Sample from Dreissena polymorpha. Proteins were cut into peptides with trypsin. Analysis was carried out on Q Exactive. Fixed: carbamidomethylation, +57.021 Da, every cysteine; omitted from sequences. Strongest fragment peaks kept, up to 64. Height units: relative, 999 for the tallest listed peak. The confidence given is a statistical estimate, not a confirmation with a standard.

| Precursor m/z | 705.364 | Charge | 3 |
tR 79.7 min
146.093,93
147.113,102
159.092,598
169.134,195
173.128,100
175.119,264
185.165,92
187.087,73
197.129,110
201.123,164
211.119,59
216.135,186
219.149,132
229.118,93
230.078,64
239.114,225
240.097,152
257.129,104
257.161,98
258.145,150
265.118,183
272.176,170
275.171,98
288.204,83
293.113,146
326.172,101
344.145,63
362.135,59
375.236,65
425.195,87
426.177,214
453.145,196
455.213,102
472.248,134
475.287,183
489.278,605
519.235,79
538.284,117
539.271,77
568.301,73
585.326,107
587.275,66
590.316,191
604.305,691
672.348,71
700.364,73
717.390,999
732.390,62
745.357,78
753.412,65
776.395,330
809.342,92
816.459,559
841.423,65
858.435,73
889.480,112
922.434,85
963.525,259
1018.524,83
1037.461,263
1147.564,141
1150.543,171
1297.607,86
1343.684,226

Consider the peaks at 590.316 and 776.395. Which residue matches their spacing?
Here the gap is 186.079, a match for tryptophan (W) with its residue mass of 186.079.

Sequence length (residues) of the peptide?
17 residues.

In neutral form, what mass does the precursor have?
The expression (m/z − 1.00728) × 3 evaluates to 2113.070 Da.

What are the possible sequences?
QQWISKPVEELWDSLQK, probability 90%

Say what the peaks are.
147.113  y1
159.092  Imm-W
239.114  b2-H2O
240.097  b2-NH3
257.161  y2-H2O
258.145  y2-NH3
275.171  y2
326.172  int(PVE)
425.195  b3-H2O
426.177  b3-NH3
455.213  int(PVEE)
475.287  y4
538.284  b4-H2O
568.301  int(PVEEL)
590.316  y5
604.305  b10-H2O++
672.348  y11++
753.412  b6-H2O
776.395  y6
889.480  y7
1018.524  y8
1147.564  y9
1343.684  y11
Likely also present: YECLKDLDLFVLDNSIR, 3+, precursor 705.03. Ions: y1 175.119, y2 288.204, b2 293.113, y3 375.236, b3 453.145, y4 489.278, y6 717.390, y7 816.459, b7 922.434, y8 963.525, b8 1037.461, b9 1150.543, b10 1297.607